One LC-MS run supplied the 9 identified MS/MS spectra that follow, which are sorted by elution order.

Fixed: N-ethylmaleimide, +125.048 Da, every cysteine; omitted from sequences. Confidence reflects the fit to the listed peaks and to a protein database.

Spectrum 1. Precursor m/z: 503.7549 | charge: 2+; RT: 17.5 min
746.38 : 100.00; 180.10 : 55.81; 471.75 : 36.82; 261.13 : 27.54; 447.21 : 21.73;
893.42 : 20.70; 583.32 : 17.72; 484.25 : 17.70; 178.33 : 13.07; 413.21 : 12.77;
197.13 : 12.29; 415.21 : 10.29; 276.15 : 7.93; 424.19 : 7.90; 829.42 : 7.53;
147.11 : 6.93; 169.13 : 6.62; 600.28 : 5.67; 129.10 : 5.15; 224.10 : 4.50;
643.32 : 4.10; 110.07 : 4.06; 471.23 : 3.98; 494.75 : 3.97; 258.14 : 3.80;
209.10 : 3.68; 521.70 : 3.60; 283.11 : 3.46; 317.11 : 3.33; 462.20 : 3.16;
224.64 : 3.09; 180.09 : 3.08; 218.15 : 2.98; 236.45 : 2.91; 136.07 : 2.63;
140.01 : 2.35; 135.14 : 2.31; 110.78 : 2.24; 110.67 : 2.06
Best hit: LM[Oxidation]YVAHEK - 0.99
Mods: oxidation on M2
Explained intensity: 73%
Bond coverage: 7 of 7
Residues whose order the peaks leave open: none
Interpreted peaks: 110.07 = imm H, 129.10 = y1-H2O, 136.07 = imm Y, 147.11 = y1, 197.13 = b2-CH4SO, 209.10 = int AH, 258.14 = y2-H2O, 261.13 = b2, 276.15 = y2, 413.21 = y3, 415.21 = y7-CH4SO++, 424.19 = b3, 447.21 = y7++, 471.23 = int YVAH, 471.75 = p-CH4SO++, 484.25 = y4, 494.75 = p-H2O++, 583.32 = y5, 746.38 = y6, 829.42 = y7-CH4SO, 893.42 = y7

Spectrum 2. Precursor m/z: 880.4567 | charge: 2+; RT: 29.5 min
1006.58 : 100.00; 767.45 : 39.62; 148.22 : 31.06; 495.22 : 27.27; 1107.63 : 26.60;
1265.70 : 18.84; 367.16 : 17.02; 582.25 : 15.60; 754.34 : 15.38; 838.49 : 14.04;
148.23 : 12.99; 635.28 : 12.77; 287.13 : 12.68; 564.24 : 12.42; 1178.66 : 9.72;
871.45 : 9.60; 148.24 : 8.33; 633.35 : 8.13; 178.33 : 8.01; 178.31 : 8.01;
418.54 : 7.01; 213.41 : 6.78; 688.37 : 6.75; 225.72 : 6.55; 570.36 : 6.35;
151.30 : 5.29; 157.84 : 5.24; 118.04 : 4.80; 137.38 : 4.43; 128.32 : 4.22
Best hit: [Gln->pyro-Glu]-QPSAQSATPAAPAARPQK - 0.90
Mods: cyclisation to pyroglutamate on the N-terminus
Explained intensity: 74%
Bond coverage: 7 of 17
Residues whose order the peaks leave open: Q1-A4, P9-A10, P12-K18
Interpreted peaks: 287.13 = int SAQ, 367.16 = b4, 495.22 = b5, 564.24 = b6-H2O, 582.25 = b6, 633.35 = y13++, 635.28 = b7-H2O, 688.37 = y14-H2O++, 754.34 = b8, 767.45 = y7, 838.49 = y8, 871.45 = p-H2O++, 1006.58 = y10, 1107.63 = y11, 1178.66 = y12, 1265.70 = y13

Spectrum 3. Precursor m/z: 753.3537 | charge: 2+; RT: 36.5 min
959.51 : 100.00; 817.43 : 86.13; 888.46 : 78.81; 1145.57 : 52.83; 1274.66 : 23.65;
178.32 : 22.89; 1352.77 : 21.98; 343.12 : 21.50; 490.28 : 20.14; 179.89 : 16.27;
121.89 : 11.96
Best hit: SGSEGEAAGNGVMLAR - 0.90
Mods: none
Explained intensity: 79%
Bond coverage: 5 of 15
Residues whose order the peaks leave open: S1-E4, G5-E6, G9-V12, M13-R16
Interpreted peaks: 343.12 = b4-H2O, 490.28 = y4, 817.43 = y8, 888.46 = y9, 959.51 = y10, 1145.57 = y12

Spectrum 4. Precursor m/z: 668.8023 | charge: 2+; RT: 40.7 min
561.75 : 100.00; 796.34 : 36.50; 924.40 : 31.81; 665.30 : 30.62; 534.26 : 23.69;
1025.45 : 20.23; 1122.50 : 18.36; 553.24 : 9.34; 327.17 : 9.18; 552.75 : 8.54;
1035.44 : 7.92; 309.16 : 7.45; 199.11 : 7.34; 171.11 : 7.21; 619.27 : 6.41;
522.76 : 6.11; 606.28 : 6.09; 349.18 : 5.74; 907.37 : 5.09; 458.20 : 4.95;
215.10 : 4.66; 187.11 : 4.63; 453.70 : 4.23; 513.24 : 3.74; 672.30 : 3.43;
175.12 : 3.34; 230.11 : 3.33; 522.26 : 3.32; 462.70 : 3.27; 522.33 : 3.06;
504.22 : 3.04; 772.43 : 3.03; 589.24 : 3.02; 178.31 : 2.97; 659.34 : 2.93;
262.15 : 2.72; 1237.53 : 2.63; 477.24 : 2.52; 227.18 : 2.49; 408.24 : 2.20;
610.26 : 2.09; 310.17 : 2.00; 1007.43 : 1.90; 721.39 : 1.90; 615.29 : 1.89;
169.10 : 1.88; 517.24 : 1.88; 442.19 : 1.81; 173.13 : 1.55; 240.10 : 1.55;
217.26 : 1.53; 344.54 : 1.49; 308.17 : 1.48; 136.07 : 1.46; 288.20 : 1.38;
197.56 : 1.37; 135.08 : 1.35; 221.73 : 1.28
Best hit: VDPTQMMGQSSR - 0.99
Mods: none
Explained intensity: 85%
Bond coverage: 11 of 11
Residues whose order the peaks leave open: none
Interpreted peaks: 171.11 = int PT-CO, 175.12 = y1, 187.11 = a2, 199.11 = int PT, 215.10 = b2, 230.11 = int TQ, 262.15 = y2, 309.16 = int PTQ-H2O, 327.17 = int PTQ, 349.18 = y3, 453.70 = y8-H2O++, 458.20 = int PTQM, 462.70 = y8++, 477.24 = y4, 504.22 = y9-H2O++, 517.24 = y5-NH3, 534.26 = y5, 552.75 = y10-H2O++, 553.24 = y10-NH3++, 561.75 = y10++, 589.24 = int PTQMM, 610.26 = y11-H2O++, 619.27 = y11++, 665.30 = y6, 672.30 = b6, 796.34 = y7, 907.37 = y8-NH3, 924.40 = y8, 1007.43 = y9-H2O, 1025.45 = y9, 1122.50 = y10, 1237.53 = y11

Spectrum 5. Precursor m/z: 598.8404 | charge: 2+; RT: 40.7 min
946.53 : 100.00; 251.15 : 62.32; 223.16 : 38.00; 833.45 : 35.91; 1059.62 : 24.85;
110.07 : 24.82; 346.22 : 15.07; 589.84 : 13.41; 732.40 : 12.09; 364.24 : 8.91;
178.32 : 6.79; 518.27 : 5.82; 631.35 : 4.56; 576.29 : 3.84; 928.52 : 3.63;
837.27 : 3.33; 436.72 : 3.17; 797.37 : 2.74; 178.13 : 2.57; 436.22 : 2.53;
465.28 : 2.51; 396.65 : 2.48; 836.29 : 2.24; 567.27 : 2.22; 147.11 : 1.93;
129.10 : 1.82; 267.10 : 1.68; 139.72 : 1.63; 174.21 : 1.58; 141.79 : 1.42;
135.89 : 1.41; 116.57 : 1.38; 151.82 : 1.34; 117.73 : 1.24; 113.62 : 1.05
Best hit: HLLTTLANTGR - 0.99
Mods: none
Explained intensity: 87%
Bond coverage: 6 of 10
Residues whose order the peaks leave open: A7-R11
Interpreted peaks: 110.07 = imm H, 223.16 = a2, 251.15 = b2, 346.22 = b3-H2O, 364.24 = b3, 518.27 = y5, 589.84 = p-H2O++, 631.35 = y6, 732.40 = y7, 833.45 = y8, 928.52 = y9-H2O, 946.53 = y9, 1059.62 = y10

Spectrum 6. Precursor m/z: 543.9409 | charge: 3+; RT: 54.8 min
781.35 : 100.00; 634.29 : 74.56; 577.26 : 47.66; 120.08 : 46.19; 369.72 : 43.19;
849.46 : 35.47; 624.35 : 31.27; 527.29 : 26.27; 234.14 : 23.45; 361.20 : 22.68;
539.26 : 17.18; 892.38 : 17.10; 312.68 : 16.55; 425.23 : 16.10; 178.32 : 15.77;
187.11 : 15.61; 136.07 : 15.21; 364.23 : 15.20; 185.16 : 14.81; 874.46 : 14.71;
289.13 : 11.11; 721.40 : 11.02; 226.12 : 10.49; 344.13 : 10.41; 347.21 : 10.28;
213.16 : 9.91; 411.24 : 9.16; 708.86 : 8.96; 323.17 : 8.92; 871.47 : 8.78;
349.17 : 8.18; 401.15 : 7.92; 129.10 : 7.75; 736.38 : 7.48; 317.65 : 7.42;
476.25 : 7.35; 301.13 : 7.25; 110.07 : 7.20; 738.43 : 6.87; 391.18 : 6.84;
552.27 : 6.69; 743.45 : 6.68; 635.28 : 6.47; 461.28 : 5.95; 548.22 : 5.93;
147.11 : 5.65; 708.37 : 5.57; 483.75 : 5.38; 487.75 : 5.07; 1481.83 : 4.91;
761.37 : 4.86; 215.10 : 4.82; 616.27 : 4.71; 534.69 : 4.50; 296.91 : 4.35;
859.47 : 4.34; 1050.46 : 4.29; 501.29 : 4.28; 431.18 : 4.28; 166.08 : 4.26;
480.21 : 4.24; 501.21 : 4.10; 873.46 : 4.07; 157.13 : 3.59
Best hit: ILHYPPQFGPMDSK - 0.99
Mods: none
Explained intensity: 69%
Bond coverage: 11 of 13
Residues whose order the peaks leave open: I1-H3
Interpreted peaks: 110.07 = imm H, 120.08 = imm F, 129.10 = y1-H2O, 136.07 = imm Y, 147.11 = y1, 166.08 = y3-H2O++, 226.12 = int PQ, 234.14 = y2, 289.13 = y5++, 301.13 = int HY, 312.68 = b5++, 317.65 = y6++, 323.17 = int PPQ, 344.13 = int PMD, 349.17 = y3, 361.20 = b6++, 364.23 = b3, 391.18 = y7++, 401.15 = int GPMD, 425.23 = b7++, 480.21 = y4, 527.29 = b4, 552.27 = y10++, 577.26 = y5, 616.27 = y6-H2O, 624.35 = b5, 634.29 = y6, 721.40 = b6, 781.35 = y7, 849.46 = b7, 892.38 = y8-NH3

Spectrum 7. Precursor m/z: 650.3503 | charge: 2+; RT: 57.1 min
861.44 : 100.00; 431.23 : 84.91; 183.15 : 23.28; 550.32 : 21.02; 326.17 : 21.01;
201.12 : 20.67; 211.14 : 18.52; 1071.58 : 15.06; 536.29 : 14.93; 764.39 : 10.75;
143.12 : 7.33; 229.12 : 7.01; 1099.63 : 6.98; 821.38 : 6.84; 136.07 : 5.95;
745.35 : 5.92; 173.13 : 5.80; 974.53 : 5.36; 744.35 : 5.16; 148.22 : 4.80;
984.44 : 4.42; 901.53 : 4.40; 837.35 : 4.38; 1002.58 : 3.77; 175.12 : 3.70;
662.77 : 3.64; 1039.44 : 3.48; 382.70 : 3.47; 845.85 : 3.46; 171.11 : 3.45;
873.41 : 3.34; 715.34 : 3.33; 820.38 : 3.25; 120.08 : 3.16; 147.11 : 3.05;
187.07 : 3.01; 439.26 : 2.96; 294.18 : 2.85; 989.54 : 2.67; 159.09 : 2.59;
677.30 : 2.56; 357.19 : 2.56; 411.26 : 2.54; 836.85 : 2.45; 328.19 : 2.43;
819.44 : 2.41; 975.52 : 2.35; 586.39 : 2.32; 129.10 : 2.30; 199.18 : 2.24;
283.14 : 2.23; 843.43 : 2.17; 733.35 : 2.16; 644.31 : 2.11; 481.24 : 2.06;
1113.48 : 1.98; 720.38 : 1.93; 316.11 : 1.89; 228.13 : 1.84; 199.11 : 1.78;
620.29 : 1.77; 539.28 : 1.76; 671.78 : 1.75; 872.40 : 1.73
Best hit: DLPLPPQASYAK - 0.99
Mods: none
Explained intensity: 68%
Bond coverage: 6 of 11
Residues whose order the peaks leave open: D1-L2, P6-Q7, A8-A11
Interpreted peaks: 129.10 = y1-H2O, 136.07 = imm Y, 147.11 = y1, 183.15 = int LP-CO, 201.12 = a2, 211.14 = int LP, 229.12 = b2, 326.17 = b3, 382.70 = y7++, 411.26 = a4, 431.23 = y8++, 439.26 = b4, 481.24 = int PPQAS, 536.29 = y10++, 539.28 = y5, 764.39 = y7, 843.43 = y8-H2O, 861.44 = y8, 974.53 = y9, 1071.58 = y10

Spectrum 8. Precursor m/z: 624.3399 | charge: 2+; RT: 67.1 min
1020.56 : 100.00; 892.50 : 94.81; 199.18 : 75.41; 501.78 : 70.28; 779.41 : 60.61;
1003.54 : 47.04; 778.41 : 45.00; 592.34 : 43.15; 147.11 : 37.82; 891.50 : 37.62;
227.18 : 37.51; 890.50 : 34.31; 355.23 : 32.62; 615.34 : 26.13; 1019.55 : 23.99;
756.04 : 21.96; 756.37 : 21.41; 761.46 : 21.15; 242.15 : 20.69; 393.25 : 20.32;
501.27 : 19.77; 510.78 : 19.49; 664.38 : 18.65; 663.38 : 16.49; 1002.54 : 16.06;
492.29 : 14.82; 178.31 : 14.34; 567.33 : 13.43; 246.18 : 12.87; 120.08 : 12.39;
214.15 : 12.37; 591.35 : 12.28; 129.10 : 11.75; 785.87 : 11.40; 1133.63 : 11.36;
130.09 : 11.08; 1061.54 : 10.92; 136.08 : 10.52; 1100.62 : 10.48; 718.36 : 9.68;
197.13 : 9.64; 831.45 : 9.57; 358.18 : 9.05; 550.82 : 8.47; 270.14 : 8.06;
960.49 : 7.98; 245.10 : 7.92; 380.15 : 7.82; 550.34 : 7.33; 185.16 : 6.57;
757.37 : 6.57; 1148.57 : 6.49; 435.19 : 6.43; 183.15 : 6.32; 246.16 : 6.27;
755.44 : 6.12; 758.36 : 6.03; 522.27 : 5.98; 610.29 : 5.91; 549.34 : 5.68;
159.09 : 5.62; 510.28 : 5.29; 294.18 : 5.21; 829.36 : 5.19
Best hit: M[Oxidation]PIEGIVLTMK - 0.90
Mods: oxidation on M1
Explained intensity: 18%
Bond coverage: 7 of 10
Residues whose order the peaks leave open: G5-I6, L8-M10
Interpreted peaks: 129.10 = y1-H2O, 130.09 = y1-NH3, 147.11 = y1, 245.10 = b2, 358.18 = b3, 492.29 = y4, 550.82 = y10++, 591.35 = y5, 592.34 = p-CH4SO++, 615.34 = p-H2O++, 761.46 = y7, 890.50 = y8

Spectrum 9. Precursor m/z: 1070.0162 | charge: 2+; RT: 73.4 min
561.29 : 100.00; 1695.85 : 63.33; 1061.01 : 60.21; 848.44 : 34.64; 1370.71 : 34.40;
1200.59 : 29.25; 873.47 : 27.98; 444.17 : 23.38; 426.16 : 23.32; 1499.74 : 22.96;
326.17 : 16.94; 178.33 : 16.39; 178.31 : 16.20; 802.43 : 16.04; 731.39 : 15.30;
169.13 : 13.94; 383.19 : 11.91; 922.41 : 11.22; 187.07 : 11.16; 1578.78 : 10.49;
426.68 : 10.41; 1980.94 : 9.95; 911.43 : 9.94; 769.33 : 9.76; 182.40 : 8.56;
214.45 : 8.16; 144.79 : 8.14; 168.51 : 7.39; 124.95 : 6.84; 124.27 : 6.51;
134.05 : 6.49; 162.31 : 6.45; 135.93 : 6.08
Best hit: QEGEPVEGLCVAAGIPSTEK - 0.90
Mods: only the fixed ones
Explained intensity: 77%
Bond coverage: 8 of 19
Residues whose order the peaks leave open: Q1-E4, P5-V6, G8-L9, C10-V11, G14-I15, P16-K20
Interpreted peaks: 187.07 = int EG, 326.17 = int EPV, 383.19 = int GEPV, 426.16 = b4-H2O, 444.17 = b4, 561.29 = y5, 731.39 = y7, 769.33 = b7, 802.43 = y8, 848.44 = y16++, 873.47 = y9, 922.41 = b9-NH3, 1061.01 = p-H2O++, 1200.59 = y11, 1370.71 = y13, 1499.74 = y14, 1695.85 = y16

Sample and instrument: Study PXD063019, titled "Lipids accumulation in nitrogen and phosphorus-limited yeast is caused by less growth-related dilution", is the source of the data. The study covers Yarrowia lipolytica and Rhodotorula toruloides. Conditions of this sample: strain: IFO0880; material: cells; method: label-free data-dependent acquisition, Orbitrap Fusion Lumos. Protease for the digest: trypsin. The data were collected using HCD fragmentation.